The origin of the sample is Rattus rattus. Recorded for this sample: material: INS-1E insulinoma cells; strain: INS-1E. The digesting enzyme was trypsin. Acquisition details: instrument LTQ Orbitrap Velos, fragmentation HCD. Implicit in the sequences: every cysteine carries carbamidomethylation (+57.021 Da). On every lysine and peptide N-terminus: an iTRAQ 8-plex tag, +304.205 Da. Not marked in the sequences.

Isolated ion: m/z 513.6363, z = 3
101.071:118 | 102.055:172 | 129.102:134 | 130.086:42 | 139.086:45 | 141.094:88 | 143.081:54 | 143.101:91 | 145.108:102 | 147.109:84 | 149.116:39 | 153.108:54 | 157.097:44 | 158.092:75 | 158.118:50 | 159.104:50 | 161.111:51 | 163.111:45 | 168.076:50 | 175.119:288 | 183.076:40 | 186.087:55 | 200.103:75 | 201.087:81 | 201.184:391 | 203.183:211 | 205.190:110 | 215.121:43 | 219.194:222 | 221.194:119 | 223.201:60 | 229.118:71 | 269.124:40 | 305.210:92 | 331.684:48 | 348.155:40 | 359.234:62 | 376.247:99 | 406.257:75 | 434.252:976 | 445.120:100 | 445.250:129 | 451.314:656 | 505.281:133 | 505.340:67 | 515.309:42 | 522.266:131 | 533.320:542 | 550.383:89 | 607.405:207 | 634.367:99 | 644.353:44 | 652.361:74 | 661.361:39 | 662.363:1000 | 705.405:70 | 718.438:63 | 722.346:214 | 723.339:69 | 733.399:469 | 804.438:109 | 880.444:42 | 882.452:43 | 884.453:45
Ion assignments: 451.314 (y1 +K); 550.383 (y2 +V); 607.405 (y3 +G); 434.252 (b1 +E); 533.320 (b2 +V); 662.363 (b3 +E); 733.399 (b4 +A); 804.438 (b5 +A); 718.438 (y4-NH3); 515.309 (b2-H2O); 644.353 (b3-H2O); 406.257 (a1); 634.367 (a3); 705.405 (a4); 129.102 (GV-CO internal); 143.081 (AA internal); 157.097 (GV internal); 158.092 (QG-CO internal); 183.076 (EA-H2O internal); 186.087 (QG internal); 200.103 (AQ internal); 201.087 (EA internal); 229.118 (VE internal); 101.071 (immonium Q); 102.055 (immonium E); 305.210 (tag ion)
Call: EVEAAQGVK
Estimated probability: 99%
PTMs: only the fixed ones; Formula: C53[13C]14H115N17[15N]2O21; Calculated monoisotopic mass: 1537.8925 Da; Share of listed intensity explained: 60%; Bonds covered: 8 of 8; Observed mass: 1537.887 Da